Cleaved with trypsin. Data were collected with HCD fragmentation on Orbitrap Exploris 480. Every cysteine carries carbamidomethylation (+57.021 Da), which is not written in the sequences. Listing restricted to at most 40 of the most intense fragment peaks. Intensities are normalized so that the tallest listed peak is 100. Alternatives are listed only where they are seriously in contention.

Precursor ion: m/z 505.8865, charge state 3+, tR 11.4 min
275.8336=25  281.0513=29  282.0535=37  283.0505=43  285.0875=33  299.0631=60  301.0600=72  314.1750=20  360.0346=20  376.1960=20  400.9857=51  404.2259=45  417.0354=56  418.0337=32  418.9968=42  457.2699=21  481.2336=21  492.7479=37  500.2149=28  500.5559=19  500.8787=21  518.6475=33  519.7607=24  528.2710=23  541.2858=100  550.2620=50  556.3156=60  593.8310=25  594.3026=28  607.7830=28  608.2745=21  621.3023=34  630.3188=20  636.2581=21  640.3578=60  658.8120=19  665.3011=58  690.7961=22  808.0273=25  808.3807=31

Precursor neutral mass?
The m/z less the proton mass (1.00728), all multiplied by 3, is 1514.638 Da.

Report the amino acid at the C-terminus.
The residue is arginine (R).

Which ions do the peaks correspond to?
404.2259 is y4, 541.2858 is y5, 640.3578 is y6, 492.7479 is y9++, 550.2620 is y10++, 376.1960 is y7-NH3++, 500.2149 is precursor-NH3+++

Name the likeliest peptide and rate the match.
WDDDSEQVHSAAR, 99%

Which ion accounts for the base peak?
The peak at m/z 541.2858 is y5: the last 5 residues (HSAAR), charge 1+.

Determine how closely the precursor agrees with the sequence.
Expected m/z 505.8868; deviation -0.6 ppm.